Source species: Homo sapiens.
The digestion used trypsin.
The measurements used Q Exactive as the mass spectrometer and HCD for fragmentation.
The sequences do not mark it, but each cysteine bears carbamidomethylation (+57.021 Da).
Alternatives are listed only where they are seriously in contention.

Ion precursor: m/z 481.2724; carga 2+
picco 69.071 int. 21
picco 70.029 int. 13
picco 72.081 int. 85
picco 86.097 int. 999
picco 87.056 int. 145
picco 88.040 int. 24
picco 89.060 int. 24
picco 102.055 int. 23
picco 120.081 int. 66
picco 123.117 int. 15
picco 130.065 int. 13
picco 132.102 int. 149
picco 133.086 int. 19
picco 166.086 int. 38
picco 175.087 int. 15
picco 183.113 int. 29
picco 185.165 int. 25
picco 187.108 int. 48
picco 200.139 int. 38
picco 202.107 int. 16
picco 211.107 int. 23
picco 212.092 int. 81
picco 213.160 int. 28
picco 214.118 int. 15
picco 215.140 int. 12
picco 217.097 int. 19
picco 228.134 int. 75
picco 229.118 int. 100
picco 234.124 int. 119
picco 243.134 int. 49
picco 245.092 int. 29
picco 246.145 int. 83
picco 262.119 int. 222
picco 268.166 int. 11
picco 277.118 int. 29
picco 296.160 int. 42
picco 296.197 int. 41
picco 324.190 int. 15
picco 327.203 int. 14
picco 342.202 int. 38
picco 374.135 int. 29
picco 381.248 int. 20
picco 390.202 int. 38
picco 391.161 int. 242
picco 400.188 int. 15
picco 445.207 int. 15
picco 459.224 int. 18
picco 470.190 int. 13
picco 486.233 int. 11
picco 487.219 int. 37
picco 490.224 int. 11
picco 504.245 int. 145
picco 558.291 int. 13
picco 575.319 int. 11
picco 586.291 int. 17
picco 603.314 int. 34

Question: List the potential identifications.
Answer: {"NFELVINL": "confident"}

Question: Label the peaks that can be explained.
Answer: 72.081 imm V, 86.097 imm L/I, 87.056 a1, 102.055 imm E, 120.081 imm F, 132.102 y1, 185.165 int LV-CO, 213.160 int LV, 215.140 int EL-CO, 228.134 y2-H2O, 229.118 y2-NH3, 234.124 a2, 243.134 int EL, 245.092 b2-NH3, 246.145 y2, 262.119 b2, 277.118 int FE, 327.203 int VIN, 342.202 y3-NH3, 374.135 b3-NH3, 390.202 int FEL, 391.161 b3, 486.233 b4-H2O, 487.219 b4-NH3, 504.245 b4, 575.319 a5, 586.291 b5-NH3, 603.314 b5

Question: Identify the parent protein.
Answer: Multifunctional protein CAD (CAD, P27708), residues 1388 to 1395.

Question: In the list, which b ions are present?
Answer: b2, b3, b4 and b5.

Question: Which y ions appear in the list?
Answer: y1 and y2.

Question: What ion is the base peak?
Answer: Assignment for m/z 86.097: imm L/I, i.e. the immonium ion of leucine or isoleucine.